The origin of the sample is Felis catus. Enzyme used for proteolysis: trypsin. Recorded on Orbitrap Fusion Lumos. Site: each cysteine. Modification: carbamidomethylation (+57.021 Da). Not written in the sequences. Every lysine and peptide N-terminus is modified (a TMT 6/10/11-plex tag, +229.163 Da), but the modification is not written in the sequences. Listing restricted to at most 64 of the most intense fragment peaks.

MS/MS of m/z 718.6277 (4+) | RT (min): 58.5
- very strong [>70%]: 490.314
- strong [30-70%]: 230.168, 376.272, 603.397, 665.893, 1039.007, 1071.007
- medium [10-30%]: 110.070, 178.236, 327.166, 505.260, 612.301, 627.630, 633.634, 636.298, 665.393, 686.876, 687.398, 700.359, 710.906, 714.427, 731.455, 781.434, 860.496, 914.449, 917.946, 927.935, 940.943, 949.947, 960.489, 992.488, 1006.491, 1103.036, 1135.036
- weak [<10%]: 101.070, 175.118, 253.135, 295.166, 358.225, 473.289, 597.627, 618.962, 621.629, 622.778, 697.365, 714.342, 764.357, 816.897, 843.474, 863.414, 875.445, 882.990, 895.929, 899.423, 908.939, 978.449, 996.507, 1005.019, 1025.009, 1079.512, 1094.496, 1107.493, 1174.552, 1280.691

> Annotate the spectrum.
376.272 y1+
490.314 y2+
603.397 y3+
731.455 y4+
860.496 y5+
882.990 y13++
1005.019 y15++
358.225 b1+
505.260 b2+
636.298 b3+
764.357 b4+
978.449 b6+
1107.493 b7+
622.778 b8++
899.423 b13++
949.947 b14++
633.634 b14+++
1006.491 b15++
1071.007 b16++
714.342 b16+++
1135.036 b17++
473.289 y2-NH3+
714.427 y4-NH3+
843.474 y5-NH3+
996.507 y15-NH3++
700.359 b4-CH4SO+
914.449 b6-CH4SO+
940.943 b14-H2O++
101.070 imm(Q)
110.070 imm(H)
230.168 intact tag

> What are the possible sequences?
{"QM[+15.9949]MQVDEHARPQTTLEQLNK": "95%"}

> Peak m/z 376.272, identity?
The annotation at m/z 376.272 is y1+, which stands for the last residue (K), charge 1+.